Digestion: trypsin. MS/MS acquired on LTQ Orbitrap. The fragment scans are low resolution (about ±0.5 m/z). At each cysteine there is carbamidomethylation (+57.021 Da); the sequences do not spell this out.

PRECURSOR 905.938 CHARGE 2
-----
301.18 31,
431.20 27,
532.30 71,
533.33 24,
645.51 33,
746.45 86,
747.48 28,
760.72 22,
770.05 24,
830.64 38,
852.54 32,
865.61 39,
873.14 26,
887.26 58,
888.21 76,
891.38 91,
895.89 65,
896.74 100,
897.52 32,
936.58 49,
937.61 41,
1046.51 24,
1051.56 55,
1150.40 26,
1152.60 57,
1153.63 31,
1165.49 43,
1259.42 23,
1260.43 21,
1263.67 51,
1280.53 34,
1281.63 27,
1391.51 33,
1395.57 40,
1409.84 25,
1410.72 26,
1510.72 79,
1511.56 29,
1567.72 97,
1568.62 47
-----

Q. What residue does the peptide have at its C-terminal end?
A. The residue is lysine (K).

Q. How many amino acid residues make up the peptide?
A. 15 residues long.

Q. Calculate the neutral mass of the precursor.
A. 1809.861 Da, the result of (m/z minus 1.00728) times 2.

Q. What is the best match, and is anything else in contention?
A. {"HYDTENNFEIQGLPK(+6)": "firm, 99%"}

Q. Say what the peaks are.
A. 301.18 b2 | 896.74 p-H2O(2+) | 1051.56 y9 | 1150.40 b9 | 1165.49 y10 | 1263.67 b10 | 1391.51 b11 | 1395.57 y12 | 1510.72 y13 | 1511.56 y13 isotope

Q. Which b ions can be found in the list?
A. b2, b9, b10 and b11.

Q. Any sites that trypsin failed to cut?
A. Missed cleavages: none.